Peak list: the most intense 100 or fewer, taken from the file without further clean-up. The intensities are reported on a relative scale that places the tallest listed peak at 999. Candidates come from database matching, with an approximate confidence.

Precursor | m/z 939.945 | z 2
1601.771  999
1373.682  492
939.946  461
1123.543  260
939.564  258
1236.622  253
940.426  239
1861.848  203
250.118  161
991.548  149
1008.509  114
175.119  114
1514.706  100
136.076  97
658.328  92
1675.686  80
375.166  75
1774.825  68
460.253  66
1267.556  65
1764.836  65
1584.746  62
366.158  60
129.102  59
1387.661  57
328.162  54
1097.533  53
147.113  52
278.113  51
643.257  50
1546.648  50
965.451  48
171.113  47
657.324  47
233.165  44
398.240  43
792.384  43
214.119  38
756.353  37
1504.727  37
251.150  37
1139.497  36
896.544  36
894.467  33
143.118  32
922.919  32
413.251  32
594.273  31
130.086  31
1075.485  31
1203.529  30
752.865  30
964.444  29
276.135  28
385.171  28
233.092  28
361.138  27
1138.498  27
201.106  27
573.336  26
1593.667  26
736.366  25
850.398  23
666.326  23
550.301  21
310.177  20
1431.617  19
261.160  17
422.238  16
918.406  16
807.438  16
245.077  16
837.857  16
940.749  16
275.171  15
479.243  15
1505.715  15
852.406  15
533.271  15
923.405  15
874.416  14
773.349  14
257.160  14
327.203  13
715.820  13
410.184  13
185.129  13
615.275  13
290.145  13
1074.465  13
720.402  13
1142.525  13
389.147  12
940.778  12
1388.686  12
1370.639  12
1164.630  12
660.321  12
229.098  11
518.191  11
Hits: {"NYPMHLDNSSFLGLDR": "99%"}
Molecular formula: C82H123N23O26S
Calculated mass: 1877.8730 Da
Share of listed intensity explained: 59%
Bond coverage: 14 of 15
Source protein: Protein DD3-3 (NEMVEDRAFT_v1g100529, A7S197)
Organism: Nematostella vectensis
Precursor neutral mass: 1877.875 Da
Residues the ladder does not order: G13-L14
Labelled peaks: y1 at 175.119, y2 at 290.145, y4 at 460.253, y5 at 573.336, y6 at 720.402, y7 at 807.438, y8 at 894.467, y9 at 1008.509, y10 at 1123.543, y11 at 1236.622, y12 at 1373.682, y13 at 1504.727, y13++ at 752.865, y14 at 1601.771, y15 at 1764.836, b2 at 278.113, b3 at 375.166, b5 at 643.257, b6 at 756.353, y14-NH3 at 1584.746, y14-H2O++ at 792.384, y15-NH3++ at 874.416, a2 at 250.118, a5 at 615.275, precursor++ at 939.946, int. LG-CO at 143.118, int. LG at 171.113, int. FL-CO at 233.165, int. HL at 251.150, int. FL at 261.160, int. PMH at 366.158, int. PMHL at 479.243, int. PMHLD at 594.273, imm(Y) at 136.076

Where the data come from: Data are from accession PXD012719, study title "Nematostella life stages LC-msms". Sampled organism(s): Nematostella vectensis. The peptides come from proteins digested with trypsin. The experiment used Q Exactive as its mass spectrometer. Processing: isotope clusters collapsed and converted to charge 1; other peaks left as measured.